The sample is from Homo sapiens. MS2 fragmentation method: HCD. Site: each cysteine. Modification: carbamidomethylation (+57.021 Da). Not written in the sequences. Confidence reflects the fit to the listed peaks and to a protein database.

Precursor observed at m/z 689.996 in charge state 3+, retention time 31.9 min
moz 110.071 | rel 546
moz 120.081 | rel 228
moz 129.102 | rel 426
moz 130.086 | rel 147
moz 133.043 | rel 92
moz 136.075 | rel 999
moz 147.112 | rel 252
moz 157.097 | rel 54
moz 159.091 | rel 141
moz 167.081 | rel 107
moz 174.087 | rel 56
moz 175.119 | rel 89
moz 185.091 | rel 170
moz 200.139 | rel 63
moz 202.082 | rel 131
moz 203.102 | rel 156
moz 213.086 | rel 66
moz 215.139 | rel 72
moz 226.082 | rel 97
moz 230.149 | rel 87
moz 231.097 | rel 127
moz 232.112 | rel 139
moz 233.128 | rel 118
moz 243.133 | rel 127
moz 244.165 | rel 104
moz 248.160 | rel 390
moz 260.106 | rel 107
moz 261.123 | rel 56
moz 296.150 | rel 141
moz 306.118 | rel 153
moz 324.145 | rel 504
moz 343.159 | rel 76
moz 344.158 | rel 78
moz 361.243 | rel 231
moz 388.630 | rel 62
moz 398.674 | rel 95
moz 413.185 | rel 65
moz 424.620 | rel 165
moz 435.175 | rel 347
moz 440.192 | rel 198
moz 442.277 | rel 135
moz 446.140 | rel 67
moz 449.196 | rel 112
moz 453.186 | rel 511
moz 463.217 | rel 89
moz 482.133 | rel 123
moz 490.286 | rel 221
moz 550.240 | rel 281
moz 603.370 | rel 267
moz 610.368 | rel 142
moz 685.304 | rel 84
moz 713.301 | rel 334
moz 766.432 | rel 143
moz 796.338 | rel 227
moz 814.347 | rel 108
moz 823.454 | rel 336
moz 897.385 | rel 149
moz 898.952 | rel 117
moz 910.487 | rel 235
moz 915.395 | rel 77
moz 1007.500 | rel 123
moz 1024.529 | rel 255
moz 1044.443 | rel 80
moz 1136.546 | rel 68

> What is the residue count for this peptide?
17 residues.

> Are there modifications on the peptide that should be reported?
No, there is none to report.

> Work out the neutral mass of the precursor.
By the relation M = (m/z − 1.00728) × 3, M is 2066.966 Da.

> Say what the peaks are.
147.11 → y1 +K
248.16 → y2 +T
361.24 → y3 +I
490.29 → y4 +E
603.37 → y5 +L
766.43 → y6 +Y
823.45 → y7 +G
910.49 → y8 +S
1024.53 → y9 +N
324.15 → b2 +HW
453.19 → b3 +E
550.24 → b4 +P
713.30 → b5 +Y
814.35 → b6 +T
915.40 → b7 +T
1044.44 → b8 +E
129.10 → y1-H2O
130.09 → y1-NH3
230.15 → y2-H2O
1007.50 → y9-NH3
1136.55 → y10-NH3
435.18 → b3-H2O
796.34 → b6-H2O
398.67 → b6-H2O(2+)
897.39 → b7-H2O
449.20 → b7-H2O(2+)
296.15 → a2
685.30 → a5
174.09 → internal-NS-CO
185.09 → internal-TT-H2O
202.08 → internal-NS
203.10 → internal-TT
213.09 → internal-TE-H2O
215.14 → internal-IT
231.10 → internal-TE
233.13 → internal-PY-CO
243.13 → internal-LE
261.12 → internal-PY
463.22 → internal-PYTT
110.07 → H immonium
136.08 → Y immonium
159.09 → W immonium

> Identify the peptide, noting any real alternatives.
1) HWEPYTTENSGYLEITK (99%)

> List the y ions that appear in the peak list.
y1, y2, y3, y4, y5, y6, y7, y8 and y9.

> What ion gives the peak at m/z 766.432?
Ion: y6. m/z: 766.432. Corresponds to the last 6 residues (YLEITK), charge 1+.

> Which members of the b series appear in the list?
b2, b3, b4, b5, b6, b7 and b8.

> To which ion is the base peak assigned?
m/z 136.075 corresponds to Y immonium, i.e. the immonium ion of tyrosine.